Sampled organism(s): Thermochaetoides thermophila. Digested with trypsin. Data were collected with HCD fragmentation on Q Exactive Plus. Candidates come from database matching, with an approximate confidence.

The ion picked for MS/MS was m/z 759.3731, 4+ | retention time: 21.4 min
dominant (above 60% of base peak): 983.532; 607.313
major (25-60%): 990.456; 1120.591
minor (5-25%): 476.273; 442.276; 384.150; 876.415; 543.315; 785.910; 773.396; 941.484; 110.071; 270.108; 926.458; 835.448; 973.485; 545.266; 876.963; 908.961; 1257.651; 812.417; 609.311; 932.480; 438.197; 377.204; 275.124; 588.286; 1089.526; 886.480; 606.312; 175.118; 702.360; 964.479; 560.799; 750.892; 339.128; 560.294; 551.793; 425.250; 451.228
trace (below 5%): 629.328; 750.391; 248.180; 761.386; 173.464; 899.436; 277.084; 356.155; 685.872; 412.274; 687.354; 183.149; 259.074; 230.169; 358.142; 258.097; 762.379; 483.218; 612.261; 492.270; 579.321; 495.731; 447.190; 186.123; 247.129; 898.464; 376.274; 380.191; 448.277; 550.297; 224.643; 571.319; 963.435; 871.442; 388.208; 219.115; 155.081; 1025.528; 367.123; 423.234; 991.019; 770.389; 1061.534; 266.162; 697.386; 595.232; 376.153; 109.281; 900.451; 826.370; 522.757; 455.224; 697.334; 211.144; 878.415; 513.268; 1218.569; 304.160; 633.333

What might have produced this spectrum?
* (tmt)-M(ox)VMPGDNVEM(ox)VAEIHHPIAMEPGLR (0.99)

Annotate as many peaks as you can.
- 983.532: y9
- 607.313: b3
- 990.456: b7
- 1120.591: y10
- 476.273: b2
- 442.276: y4
- 384.150: internal-PGDN
- 876.415: b6
- 543.315: b3-CH4SO
- 785.910: y14++
- 773.396: y7
- 941.484: y17-CH4SO++
- 110.071: imm H
- 270.108: internal-PGD
- 926.458: b7-CH4SO
- 835.448: y15++
- 973.485: y17++
- 876.963: y16-CH4SO++
- 908.961: y16++
- 1257.651: y11
- 812.417: b6-CH4SO
- 377.204: b1
- 275.124: internal-HH
- 1089.526: b8
- 886.480: y8
- 606.312: y16+++
- 175.118: y1
- 702.360: y6
- 964.479: y17-H2O++
- 560.799: y10++
- 750.892: y13++ isotope
- 551.793: y10-H2O++
- 425.250: y4-NH3
- 451.228: internal-AEIH
- 629.328: y11++
- 750.391: y13++
- 761.386: b5
- 277.084: internal-EM(ox)
- 685.872: y12++
- 412.274: b2-CH4SO
- 183.149: internal-PI-CO
- 259.074: internal-EM(ox)-H2O
- 230.169: tag ion
- 358.142: internal-MEP
- 483.218: internal-PGDNV
- 612.261: internal-PGDNVE
- 492.270: y9++
- 579.321: a3
- 447.190: internal-EM(ox)VA
- 247.129: internal-HH-CO
- 380.191: internal-EIH
- 448.277: a2
- 571.319: y5
- 388.208: internal-IHH
- 155.081: internal-PG
- 1025.528: b8-CH4SO
- 1061.534: a8
- 697.386: b5-CH4SO
- 376.153: internal-VEM(ox)
- 900.451: y16-NH3++
- 211.144: internal-PI
- 1218.569: b9

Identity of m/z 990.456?
m/z 990.456: b7, the first 7 residues (MVMPGDN), charge 1+.

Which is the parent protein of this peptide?
Elongation factor Tu (CTHT_0065730, G0SGB5, Chaetomium thermophilum), residues 400 to 424.

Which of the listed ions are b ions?
b1, b2, b3, b5, b6, b7, b8 and b9.

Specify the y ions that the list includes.
y1, y4, y5, y6, y7, y8, y9, y10, y11, y12, y13, y14, y15, y16 and y17.